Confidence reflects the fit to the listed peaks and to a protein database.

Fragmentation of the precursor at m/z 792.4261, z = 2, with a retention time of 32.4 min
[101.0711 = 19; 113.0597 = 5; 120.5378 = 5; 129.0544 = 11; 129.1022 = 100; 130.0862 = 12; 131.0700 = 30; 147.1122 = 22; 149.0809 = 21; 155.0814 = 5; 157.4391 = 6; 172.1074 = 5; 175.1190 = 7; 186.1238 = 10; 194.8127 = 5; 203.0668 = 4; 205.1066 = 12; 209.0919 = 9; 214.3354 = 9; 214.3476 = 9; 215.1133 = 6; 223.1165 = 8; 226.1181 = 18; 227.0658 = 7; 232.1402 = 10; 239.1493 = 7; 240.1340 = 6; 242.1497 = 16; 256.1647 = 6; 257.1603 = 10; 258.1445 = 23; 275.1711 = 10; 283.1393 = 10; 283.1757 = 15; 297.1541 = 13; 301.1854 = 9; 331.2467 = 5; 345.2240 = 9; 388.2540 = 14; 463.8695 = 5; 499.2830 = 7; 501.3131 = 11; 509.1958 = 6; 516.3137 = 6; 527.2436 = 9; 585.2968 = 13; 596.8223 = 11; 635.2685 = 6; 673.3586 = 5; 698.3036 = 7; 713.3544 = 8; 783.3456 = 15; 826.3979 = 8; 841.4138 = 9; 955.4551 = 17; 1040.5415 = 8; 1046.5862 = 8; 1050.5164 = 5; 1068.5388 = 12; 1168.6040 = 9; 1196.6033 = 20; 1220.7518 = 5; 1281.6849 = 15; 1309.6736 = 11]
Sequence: GRELEQQNLQLQK
Assignment confidence: high, 99%
Formula: C66H114N22O23
Precursor error: -3.2 ppm
Explained intensity: 47%
Bonds covered: 8 of 12
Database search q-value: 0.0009
Protein: Cingulin (Cgn, P59242)
Taxon: Mus musculus
Observed mass: 1582.838 Da
Residues the ladder does not order: G1-E5
What each peak is: 101.0711 (imm. Q), 129.1022 (y1-H2O), 130.0862 (y1-NH3), 147.1122 (y1), 257.1603 (y2-H2O), 258.1445 (y2-NH3), 275.1711 (y2), 388.2540 (y3), 499.2830 (y4-NH3), 516.3137 (y4), 585.2968 (b5), 713.3544 (b6), 841.4138 (b7), 955.4551 (b8), 1040.5415 (a9), 1068.5388 (b9), 1168.6040 (a10), 1196.6033 (b10), 1281.6849 (a11), 1309.6736 (b11)

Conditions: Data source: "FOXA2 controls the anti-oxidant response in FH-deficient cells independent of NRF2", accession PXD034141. Origin (species): Mus musculus. Sample conditions: strain: Fh1-/- clone 1 cell line; material: cells; genotype: Fh1 knockout; time: 48 hours culture; extract: RIME immunoprecipitation, on-bead tryptic digest. The proteins had been digested by trypsin. Instrument and fragmentation method: Q Exactive HF, HCD.